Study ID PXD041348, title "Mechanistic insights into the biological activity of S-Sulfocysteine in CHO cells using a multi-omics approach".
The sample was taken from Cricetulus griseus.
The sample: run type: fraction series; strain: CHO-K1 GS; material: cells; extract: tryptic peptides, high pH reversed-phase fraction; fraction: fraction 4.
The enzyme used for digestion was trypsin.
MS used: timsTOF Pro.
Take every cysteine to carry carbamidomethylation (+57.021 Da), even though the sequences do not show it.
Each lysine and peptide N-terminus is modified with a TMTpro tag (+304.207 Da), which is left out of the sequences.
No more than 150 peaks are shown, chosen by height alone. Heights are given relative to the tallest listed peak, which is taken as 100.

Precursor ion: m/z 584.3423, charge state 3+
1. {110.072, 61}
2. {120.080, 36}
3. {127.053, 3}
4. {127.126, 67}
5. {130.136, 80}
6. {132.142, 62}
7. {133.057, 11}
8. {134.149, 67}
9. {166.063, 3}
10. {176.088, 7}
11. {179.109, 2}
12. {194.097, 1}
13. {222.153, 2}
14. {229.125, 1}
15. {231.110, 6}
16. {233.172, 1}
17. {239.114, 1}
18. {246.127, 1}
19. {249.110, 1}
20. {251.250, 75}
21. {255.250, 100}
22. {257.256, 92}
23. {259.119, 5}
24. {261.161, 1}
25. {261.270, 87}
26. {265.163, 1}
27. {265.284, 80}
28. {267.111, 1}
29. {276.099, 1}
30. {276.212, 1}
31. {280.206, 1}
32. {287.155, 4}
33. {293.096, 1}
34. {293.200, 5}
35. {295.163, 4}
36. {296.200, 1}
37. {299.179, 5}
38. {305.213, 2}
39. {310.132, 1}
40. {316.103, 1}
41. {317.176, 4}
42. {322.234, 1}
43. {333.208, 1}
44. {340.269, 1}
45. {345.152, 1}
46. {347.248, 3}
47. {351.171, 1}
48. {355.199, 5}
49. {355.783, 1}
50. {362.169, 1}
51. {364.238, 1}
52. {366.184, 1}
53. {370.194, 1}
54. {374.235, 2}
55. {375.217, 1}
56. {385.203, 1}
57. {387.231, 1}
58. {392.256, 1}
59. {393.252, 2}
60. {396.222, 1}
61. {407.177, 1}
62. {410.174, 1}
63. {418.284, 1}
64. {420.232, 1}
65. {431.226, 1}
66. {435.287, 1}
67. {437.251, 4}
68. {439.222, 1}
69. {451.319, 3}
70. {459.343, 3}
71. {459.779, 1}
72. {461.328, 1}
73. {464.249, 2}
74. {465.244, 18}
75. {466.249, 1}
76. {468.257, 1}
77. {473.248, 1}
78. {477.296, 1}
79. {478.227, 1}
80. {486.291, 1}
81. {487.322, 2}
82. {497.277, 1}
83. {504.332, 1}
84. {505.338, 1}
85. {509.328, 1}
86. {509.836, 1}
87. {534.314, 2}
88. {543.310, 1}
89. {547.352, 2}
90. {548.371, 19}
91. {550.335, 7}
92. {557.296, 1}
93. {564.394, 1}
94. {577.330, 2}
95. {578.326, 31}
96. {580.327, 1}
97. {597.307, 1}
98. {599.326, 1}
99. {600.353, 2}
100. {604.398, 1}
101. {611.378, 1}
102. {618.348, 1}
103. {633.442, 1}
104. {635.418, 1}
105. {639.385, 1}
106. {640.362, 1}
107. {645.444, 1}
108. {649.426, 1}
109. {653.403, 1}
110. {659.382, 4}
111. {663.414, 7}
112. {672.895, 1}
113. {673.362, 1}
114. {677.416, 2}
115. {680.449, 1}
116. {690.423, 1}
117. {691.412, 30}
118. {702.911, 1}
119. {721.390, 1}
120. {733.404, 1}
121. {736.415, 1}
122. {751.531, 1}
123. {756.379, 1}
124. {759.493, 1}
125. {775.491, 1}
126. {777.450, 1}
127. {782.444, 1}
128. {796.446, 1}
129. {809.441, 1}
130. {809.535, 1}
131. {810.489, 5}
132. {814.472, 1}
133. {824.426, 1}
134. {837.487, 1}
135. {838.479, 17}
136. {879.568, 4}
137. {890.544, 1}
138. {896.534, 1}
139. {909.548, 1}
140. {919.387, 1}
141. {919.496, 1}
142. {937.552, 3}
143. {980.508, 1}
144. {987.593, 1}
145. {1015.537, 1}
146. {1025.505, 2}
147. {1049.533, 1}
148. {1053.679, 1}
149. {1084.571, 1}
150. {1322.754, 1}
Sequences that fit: {"CLLFVHEPK": "99%"}
PTMs: only the fixed ones
Precursor error: -2.6 ppm
Bond coverage: 8 of 8
Stretches of unproven order: none
Annotated peaks:
451.32 → y1
548.37 → y2
677.42 → y3
814.47 → y4
465.24 → b1
578.33 → b2
691.41 → b3
838.48 → b4
937.55 → b5
437.25 → a1
550.34 → a2
663.41 → a3
810.49 → a4
909.55 → a5
110.07 → immonium H
120.08 → immonium F
305.21 → tag ion
127.13 → tag reporter
130.14 → tag reporter
132.14 → tag reporter
134.15 → tag reporter
466.25 → b1 isotope